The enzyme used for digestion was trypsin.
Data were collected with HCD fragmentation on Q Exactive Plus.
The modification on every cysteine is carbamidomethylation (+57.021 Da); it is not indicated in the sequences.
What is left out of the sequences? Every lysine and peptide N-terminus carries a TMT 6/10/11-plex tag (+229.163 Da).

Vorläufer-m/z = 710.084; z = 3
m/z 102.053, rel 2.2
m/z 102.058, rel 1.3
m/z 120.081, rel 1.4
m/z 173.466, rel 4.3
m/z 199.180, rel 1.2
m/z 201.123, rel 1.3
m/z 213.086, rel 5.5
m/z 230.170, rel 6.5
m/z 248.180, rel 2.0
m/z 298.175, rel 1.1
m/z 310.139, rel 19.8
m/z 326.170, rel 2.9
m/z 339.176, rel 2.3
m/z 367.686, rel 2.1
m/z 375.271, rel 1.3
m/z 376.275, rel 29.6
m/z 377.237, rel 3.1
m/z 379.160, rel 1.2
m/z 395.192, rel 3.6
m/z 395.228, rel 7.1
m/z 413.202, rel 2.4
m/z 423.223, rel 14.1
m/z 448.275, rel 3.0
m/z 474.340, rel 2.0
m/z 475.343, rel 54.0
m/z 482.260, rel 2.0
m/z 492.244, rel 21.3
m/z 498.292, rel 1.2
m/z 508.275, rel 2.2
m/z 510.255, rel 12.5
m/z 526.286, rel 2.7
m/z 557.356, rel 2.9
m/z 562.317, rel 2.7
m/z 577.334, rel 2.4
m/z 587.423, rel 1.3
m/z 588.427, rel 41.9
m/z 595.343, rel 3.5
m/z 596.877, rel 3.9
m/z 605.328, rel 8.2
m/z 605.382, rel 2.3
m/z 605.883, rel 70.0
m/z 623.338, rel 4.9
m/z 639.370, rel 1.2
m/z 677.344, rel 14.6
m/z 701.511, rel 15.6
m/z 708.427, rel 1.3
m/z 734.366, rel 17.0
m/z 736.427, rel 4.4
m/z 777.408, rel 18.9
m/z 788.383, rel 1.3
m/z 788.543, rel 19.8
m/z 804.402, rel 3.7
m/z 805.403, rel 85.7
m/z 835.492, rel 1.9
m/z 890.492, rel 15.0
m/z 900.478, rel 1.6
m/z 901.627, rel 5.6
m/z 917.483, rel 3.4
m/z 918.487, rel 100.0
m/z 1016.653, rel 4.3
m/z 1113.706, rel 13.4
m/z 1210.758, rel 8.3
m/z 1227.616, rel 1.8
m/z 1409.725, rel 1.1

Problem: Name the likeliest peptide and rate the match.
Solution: FANN[+0.9840]GALPPDLSLIVK
Reliability: confident, 98%
Alternative assignments: n/a

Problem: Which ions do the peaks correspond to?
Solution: 376.275 = y1; 475.343 = y2; 588.427 = y3; 701.511 = y4; 788.543 = y5; 901.627 = y6; 1016.653 = y7; 1113.706 = y8; 557.356 = y8(2+); 1210.758 = y9; 605.883 = y9(2+); 377.237 = b1; 448.275 = b2; 562.317 = b3; 677.344 = b4; 734.366 = b5; 805.403 = b6; 918.487 = b7; 1227.616 = b10; 596.877 = y9-18(2+); 788.383 = b6-17; 900.478 = b7-18; 1409.725 = b12-18; 777.408 = a6; 890.492 = a7; 201.123 = int. LS; 213.086 = int. PD; 310.139 = int. PPD; 326.170 = int. PDL; 413.202 = int. PDLS; 423.223 = int. LPPD; 510.255 = int. PPDLS; 526.286 = int. PDLSL; 623.338 = int. PPDLSL; 639.370 = int. PDLSLI; 120.081 = immonium F; 230.170 = tag ion

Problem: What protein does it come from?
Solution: quinol--cytochrome-c reductase (CTHT_0059510, G0SES2, Chaetomium thermophilum), residues 177 to 192.

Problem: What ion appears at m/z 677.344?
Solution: m/z 677.344 is identified as b4, representing the first 4 residues (FANN), charge 1+.

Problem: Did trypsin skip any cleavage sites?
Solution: No, none.